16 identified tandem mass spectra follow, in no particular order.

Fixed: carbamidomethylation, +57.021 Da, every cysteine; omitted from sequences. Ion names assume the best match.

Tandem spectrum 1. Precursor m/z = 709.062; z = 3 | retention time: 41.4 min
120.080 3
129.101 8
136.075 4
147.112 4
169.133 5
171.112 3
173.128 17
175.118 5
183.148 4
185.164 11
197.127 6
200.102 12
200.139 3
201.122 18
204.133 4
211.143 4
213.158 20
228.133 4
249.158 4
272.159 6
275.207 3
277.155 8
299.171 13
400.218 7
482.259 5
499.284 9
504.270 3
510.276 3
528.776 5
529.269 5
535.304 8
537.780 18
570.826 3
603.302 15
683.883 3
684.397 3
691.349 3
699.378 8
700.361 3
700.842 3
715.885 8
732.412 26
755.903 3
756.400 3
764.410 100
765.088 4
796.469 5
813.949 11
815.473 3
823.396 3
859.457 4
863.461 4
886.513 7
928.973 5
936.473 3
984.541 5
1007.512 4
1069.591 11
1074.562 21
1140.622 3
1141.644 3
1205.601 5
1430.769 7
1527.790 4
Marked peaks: y_1 +K = 147.112, y_2 +K = 275.207, y_13 = 1430.769, y_13++ = 715.885, y_14++ +P = 764.410, y_15++ +V = 813.949, b_2 +SL = 201.122, b_3 +A = 272.159, b_4 +Q = 400.218, b_5 +V = 499.284, y_1-H2O = 129.101, y_13-CH4SO++ = 683.883, y_14-CH4SO++ = 732.412, y_14-NH3++ = 755.903, b_5-NH3 = 482.259, a_2 = 173.128, internal AQV = 299.171, y_14-NH3++ M+1 = 756.400
Ranked matches:
- SLAQVVPPGSQNIEIAVM[+15.9949]KK (0.90)

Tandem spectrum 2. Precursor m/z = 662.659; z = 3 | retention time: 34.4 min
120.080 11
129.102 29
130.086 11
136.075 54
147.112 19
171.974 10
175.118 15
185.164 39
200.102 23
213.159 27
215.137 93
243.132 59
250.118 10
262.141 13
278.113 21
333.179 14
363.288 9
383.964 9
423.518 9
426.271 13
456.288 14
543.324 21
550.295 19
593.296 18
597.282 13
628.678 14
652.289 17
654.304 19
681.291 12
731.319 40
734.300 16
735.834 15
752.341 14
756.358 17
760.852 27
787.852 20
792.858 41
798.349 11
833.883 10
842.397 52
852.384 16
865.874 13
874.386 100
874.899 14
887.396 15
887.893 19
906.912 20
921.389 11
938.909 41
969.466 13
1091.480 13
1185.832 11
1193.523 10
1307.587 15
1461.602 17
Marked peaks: y_1 +R = 175.118, y_5 = 734.300, y_9 = 1091.480, y_11++ +PD = 652.289, y_13 +TG = 1461.602, y_13++ = 731.319, y_14++ +I = 787.852, y_16++ +AQ = 887.396, b_2 +VL = 213.159, a_2 = 185.164, y_16++ M+1 = 887.893
Ranked matches:
- VLAQITGPDGDGKWEEDR (0.90)

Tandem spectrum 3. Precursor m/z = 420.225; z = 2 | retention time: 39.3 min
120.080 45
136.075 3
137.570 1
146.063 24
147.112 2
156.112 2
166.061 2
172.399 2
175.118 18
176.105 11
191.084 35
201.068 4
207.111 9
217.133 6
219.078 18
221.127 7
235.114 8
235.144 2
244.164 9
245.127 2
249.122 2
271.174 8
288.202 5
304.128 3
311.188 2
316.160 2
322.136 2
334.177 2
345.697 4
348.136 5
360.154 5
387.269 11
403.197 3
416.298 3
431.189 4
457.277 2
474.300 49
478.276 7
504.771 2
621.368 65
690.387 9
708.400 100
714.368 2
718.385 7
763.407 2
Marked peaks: y_1 +R = 175.118, y_2 +L = 288.202, y_3 +V = 387.269, y_4 +S = 474.300, y_5 +F = 621.368, y_5++ = 311.188, y_6 +S = 708.400, b_2 +MS = 219.078, y_2-NH3 = 271.174, y_4-NH3 = 457.277, y_6-H2O = 690.387, y_6-H2O++ = 345.697, b_2-H2O = 201.068, b_3-H2O = 348.136, a_2 = 191.084, internal SFS-H2O = 304.128, internal SFS = 322.136, internal FSV = 334.177, imm F = 120.080
Ranked matches:
- MSFSVLR (0.99)

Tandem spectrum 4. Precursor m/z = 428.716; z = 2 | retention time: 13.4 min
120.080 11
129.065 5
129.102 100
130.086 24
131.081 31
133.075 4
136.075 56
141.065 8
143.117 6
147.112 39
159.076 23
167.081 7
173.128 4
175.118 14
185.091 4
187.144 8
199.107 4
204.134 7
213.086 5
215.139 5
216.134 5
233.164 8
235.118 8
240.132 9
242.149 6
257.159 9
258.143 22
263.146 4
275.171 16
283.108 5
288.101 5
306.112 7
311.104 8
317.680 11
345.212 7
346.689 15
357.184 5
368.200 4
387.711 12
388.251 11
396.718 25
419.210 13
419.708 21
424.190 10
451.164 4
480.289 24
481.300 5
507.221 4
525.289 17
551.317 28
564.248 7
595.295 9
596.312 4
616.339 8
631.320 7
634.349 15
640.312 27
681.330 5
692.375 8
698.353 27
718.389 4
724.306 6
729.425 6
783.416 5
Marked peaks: y_1 +K = 147.112, y_2 +Q = 275.171, y_3 +L = 388.251, y_4 +Y = 551.317, y_5 +M[+15.9949] = 698.353, b_2 +GT = 159.076, b_3 +M[+15.9949] = 306.112, y_1-H2O = 129.102, y_1-NH3 = 130.086, y_2-H2O = 257.159, y_2-NH3 = 258.143, y_5-CH4SO = 634.349, y_5-NH3 = 681.330, b_2-H2O = 141.065, b_3-H2O = 288.101, b_4-H2O = 451.164, b_5-H2O = 564.248, a_2 = 131.081, parent-CH4SO++ = 396.718, parent-H2O++ = 419.708, internal M[+15.9949]YL = 424.190, imm Y = 136.075
Ranked matches:
- GTM[+15.9949]YLQK (0.99)

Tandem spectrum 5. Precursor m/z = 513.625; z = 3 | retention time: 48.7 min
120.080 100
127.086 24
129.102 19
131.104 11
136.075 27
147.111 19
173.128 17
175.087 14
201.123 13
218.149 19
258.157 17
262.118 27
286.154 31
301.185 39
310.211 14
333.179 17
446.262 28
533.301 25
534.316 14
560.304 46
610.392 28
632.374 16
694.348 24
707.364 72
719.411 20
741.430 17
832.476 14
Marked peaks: y_1 +K = 147.111, y_2 +A = 218.149, y_3 +D = 333.179, y_4 +L = 446.262, y_5 +N = 560.304, y_6 +F = 707.364, b_4 = 533.301, b_5 +V = 632.374, b_6 +S = 719.411, y_1-H2O = 129.102, y_2-NH3 = 201.123, b_2-H2O++ = 120.080, b_4-H2O++ = 258.157, internal FN = 262.118, imm Y = 136.075
Ranked matches:
- KQLYVSLFNLDAK (0.99)

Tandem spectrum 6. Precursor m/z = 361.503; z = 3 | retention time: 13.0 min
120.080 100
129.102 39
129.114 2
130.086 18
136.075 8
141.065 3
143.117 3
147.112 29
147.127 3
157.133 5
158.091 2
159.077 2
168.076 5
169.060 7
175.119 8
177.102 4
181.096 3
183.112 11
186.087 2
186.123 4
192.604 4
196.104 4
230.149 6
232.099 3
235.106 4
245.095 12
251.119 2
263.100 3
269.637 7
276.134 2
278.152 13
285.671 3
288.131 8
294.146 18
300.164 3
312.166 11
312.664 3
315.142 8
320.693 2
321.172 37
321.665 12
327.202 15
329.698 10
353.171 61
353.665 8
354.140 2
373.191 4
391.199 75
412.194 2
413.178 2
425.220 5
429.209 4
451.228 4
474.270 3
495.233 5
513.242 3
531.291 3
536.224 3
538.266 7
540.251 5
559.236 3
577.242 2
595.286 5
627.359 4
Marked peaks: y_1 +K = 147.112, y_2 +M = 278.152, y_3 +F = 425.220, y_4 +D = 540.251, y_8++ = 513.242, b_2 +GK = 186.123, b_3 +N = 300.164, b_4 +E = 429.209, y_1-H2O = 129.102, y_1-NH3 = 130.086, imm F = 120.080
Ranked matches:
- GKNENDFMK (0.99)

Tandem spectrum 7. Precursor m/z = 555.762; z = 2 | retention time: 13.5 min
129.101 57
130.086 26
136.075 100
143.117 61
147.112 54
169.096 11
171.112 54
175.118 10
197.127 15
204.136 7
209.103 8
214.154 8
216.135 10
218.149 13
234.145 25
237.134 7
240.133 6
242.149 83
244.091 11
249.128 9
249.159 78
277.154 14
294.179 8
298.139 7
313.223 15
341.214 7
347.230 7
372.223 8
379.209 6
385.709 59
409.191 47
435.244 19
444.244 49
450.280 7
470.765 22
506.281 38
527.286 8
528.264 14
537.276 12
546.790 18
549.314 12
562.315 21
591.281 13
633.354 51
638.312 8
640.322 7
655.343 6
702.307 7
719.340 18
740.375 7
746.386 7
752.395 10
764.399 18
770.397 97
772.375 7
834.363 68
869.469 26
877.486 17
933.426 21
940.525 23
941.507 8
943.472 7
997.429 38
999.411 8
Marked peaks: y_1 +K = 147.112, y_2 +A = 218.149, y_4 +PE = 444.244, y_5 +M[+15.9949] = 591.281, y_6 +Q = 719.340, y_7 +D = 834.363, y_8 +Y = 997.429, b_2 +IY = 277.154, y_1-H2O = 129.101, y_1-NH3 = 130.086, y_6-CH4SO = 655.343, y_6-NH3 = 702.307, y_8-CH4SO = 933.426, a_2 = 249.159, internal PEA = 298.139, imm Y = 136.075
Ranked matches:
- IYDQM[+15.9949]PEAK (0.99)

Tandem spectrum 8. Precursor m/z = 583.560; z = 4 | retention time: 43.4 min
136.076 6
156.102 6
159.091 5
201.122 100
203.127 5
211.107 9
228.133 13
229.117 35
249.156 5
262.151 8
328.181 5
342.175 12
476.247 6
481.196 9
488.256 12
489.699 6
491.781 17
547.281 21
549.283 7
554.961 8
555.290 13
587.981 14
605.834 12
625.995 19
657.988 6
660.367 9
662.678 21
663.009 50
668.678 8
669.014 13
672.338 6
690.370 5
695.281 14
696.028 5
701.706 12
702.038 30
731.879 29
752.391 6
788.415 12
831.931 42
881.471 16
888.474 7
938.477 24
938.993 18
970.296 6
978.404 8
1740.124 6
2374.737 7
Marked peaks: y_9++ = 491.781, y_10++ +D = 549.283, y_11++ +L = 605.834, y_13+++ +HD = 488.256, y_14++ +L = 788.415, y_15++ +S = 831.931, y_15+++ = 554.961, y_16++ +V = 881.471, y_16+++ = 587.981, y_17++ +N = 938.477, y_17+++ = 625.995, y_18+++ +Q = 668.678, y_19+++ +V = 701.706, b_2 +DI = 229.117, b_3 +V = 328.181, b_13++ = 731.879, b_2-H2O = 211.107, a_2 = 201.122, internal VQ = 228.133, internal VQN = 342.175, y_18+++ M+1 = 669.014, y_19+++ M+1 = 702.038
Ranked matches:
- DIVQNVSLHDLDIANARPQGR (0.99)

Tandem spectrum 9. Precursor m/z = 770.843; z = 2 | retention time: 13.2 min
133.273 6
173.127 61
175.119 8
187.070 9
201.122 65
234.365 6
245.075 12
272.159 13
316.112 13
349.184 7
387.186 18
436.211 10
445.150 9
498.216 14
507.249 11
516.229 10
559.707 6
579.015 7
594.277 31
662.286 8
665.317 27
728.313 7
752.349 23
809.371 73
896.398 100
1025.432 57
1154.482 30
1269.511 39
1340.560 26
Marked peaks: y_1 +R = 175.119, y_3 +SS = 349.184, y_4 +S = 436.211, y_5 +A = 507.249, y_6 +S = 594.277, y_7 +A = 665.317, y_8 +S = 752.349, y_9 +G = 809.371, y_10 +S = 896.398, y_11 +E = 1025.432, y_12 +E = 1154.482, y_13 +D = 1269.511, y_14 +A = 1340.560, b_2 +SL = 201.122, b_3 +A = 272.159, b_4 +D = 387.186, b_5 +E = 516.229, b_5-H2O = 498.216, a_2 = 173.127, internal AD = 187.070, internal DE = 245.075, internal ADE = 316.112, internal ADEE = 445.150
Ranked matches:
- SLADEESGSASASSSR (0.99)

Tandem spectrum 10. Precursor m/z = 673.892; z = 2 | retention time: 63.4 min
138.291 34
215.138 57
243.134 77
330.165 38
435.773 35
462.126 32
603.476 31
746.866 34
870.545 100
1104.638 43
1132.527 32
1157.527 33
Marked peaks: y_8 = 870.545, y_8++ = 435.773, y_10 +SF = 1104.638, b_2 +IE = 243.134, b_3 +S = 330.165, a_2 = 215.138
Ranked matches:
- IESFPLMAIVVK (0.90)

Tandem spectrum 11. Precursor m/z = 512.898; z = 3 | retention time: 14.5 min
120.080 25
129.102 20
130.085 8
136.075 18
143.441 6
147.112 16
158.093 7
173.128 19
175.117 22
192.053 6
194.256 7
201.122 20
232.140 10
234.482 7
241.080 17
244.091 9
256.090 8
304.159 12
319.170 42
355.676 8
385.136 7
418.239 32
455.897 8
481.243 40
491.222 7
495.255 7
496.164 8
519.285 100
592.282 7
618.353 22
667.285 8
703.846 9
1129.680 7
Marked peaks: y_1 +R = 175.117, y_2 +G = 232.140, y_3 +S = 319.170, y_4 +V = 418.239, y_5 +T = 519.285, y_6 +V = 618.353, y_1-NH3 = 158.093, b_2-H2O = 241.080, b_4-H2O = 385.136, internal VT-CO = 173.128, internal VT = 201.122, internal DQ = 244.091
Ranked matches:
- EEGSEGSDQVTVSGR (0.90)

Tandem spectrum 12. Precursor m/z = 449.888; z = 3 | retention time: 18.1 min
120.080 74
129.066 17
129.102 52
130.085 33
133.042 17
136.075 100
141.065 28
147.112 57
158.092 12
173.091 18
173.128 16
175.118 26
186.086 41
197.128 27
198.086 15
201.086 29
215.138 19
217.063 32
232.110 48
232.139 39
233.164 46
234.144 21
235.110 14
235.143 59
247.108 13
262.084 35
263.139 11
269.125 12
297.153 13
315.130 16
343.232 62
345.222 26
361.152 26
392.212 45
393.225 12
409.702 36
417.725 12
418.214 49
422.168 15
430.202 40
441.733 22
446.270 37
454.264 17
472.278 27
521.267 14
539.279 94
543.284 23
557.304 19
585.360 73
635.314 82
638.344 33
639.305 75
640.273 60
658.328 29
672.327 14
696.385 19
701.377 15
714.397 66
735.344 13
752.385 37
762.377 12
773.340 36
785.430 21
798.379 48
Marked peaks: y_1 +R = 175.118, y_2 +G = 232.139, y_3 +I = 345.222, y_4 +T = 446.270, b_3++ +ARS = 158.092, b_4 +D = 430.202, b_5 +L = 543.284, b_7 +DD = 773.340, y_5-H2O = 557.304, y_6-H2O = 672.327, b_5-H2O++ = 263.139
Ranked matches:
- ARSDLDDETIGR (0.90)

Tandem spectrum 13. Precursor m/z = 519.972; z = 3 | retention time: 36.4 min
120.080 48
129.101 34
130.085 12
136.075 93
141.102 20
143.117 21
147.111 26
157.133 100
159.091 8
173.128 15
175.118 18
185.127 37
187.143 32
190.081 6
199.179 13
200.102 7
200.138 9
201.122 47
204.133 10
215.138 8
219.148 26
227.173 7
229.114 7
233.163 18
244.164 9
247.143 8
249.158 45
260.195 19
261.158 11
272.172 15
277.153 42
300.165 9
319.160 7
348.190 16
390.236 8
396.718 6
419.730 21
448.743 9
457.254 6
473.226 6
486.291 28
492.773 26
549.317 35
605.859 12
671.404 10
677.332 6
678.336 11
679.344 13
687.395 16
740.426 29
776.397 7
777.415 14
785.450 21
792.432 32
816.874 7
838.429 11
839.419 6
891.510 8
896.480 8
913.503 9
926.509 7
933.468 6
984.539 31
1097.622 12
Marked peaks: y_1 +K = 147.111, y_2 +I = 260.195, y_4 +PE = 486.291, y_6 +GK = 671.404, y_7 +N = 785.450, y_8 +Q = 913.503, y_8++ = 457.254, y_9 +A = 984.539, y_9++ = 492.773, y_10 +I = 1097.622, y_10++ = 549.317, y_11++ +L = 605.859, y_12++ +Y = 687.395, b_2 +AI = 185.127, b_3 +Y = 348.190, y_1-H2O = 129.101, y_1-NH3 = 130.085, y_8-NH3 = 896.480, y_8-NH3++ = 448.743, b_9-H2O = 926.509, a_2 = 157.133, internal LI-CO = 199.179, internal AQ = 200.102, internal LI = 227.173, internal IY-CO = 249.158, internal IY = 277.153, internal NGK = 300.165, internal IYL = 390.236, imm Y = 136.075
Ranked matches:
- AIYLIAQNGKPEIK (0.99)

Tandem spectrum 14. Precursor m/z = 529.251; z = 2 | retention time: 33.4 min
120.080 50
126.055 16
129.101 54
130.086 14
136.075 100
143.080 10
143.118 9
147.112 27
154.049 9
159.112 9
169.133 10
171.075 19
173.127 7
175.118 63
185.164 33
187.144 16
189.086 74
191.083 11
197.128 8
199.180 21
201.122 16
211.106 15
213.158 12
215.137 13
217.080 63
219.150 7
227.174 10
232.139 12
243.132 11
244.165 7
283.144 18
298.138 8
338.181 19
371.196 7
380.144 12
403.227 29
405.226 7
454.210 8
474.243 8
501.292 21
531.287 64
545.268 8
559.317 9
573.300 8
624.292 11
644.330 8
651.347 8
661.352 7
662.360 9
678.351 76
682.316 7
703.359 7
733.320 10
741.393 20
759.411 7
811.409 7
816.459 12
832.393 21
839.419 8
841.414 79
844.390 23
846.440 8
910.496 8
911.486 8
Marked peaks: y_1 +R = 175.118, y_3 +LD = 403.227, y_4 +Q = 531.287, y_5 +F = 678.351, y_6 +Y = 841.414, b_2 +SE = 217.080, b_3 +Y = 380.144, a_2 = 189.086, imm F = 120.080, imm Y = 136.075
Ranked matches:
- SEYFQLDR (0.98)

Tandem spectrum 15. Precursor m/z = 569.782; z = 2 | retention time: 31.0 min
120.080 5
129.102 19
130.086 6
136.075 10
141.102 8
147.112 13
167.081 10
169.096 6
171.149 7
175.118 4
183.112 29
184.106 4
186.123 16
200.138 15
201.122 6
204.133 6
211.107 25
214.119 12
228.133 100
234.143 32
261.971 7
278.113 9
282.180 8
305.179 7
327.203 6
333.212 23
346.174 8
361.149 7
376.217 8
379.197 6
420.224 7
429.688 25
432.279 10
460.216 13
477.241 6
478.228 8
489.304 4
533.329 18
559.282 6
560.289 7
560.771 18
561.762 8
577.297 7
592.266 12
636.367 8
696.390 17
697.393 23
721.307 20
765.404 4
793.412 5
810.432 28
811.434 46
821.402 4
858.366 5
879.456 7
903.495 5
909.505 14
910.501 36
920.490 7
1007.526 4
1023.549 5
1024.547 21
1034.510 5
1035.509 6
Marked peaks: y_1 +K = 147.112, y_2 +G = 204.133, y_3 +T = 305.179, y_4 +A = 376.217, y_5 +L = 489.304, y_6 +F = 636.367, y_7 +E = 765.404, y_8 +N = 879.456, y_1-H2O = 129.102, y_1-NH3 = 130.086, y_2-H2O = 186.123, parent-H2O++ = 560.771, imm F = 120.080
Ranked matches:
- QMNEFLATGK (0.90)

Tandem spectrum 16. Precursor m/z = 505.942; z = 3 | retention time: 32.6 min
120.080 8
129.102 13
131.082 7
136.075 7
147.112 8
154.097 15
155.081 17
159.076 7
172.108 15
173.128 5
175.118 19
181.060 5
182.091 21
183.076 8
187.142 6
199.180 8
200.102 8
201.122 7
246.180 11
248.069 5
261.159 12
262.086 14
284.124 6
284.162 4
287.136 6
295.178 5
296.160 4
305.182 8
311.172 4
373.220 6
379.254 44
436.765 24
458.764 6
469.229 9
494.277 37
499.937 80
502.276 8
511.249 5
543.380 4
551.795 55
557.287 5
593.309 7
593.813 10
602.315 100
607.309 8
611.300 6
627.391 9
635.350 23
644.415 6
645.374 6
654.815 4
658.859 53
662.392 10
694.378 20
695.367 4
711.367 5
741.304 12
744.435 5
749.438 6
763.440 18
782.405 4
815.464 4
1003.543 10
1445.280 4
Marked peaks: y_1 +R = 175.118, y_5 = 644.415, y_6++ +I = 379.254, y_7++ +D = 436.765, y_8++ +D = 494.277, y_9++ +D = 551.795, y_10++ +T = 602.315, y_11++ +L = 658.859, y_12++ +A = 694.378, b_2 +QA = 200.102, y_5-NH3 = 627.391, y_10-H2O++ = 593.309, b_2-H2O = 182.091, b_2-NH3 = 183.076, b_3-H2O = 295.178, b_3-NH3 = 296.160, b_5-H2O = 511.249, b_7-H2O = 741.304, a_2 = 172.108, parent-H2O+++ = 499.937, internal TV-CO = 173.128, internal TV = 201.122, y_10-H2O++ M+1 = 593.813
Ranked matches:
- QALTDDDITVIRR (0.99)

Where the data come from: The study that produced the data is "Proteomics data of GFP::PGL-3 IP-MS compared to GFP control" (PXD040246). The specimen is from Caenorhabditis elegans. Recorded for this sample: material: embryos; treatment: heat stress (26 °C); extract: GFP-Trap immunoprecipitation. Protease: trypsin. MS/MS on Orbitrap Exploris 480, fragmentation by HCD.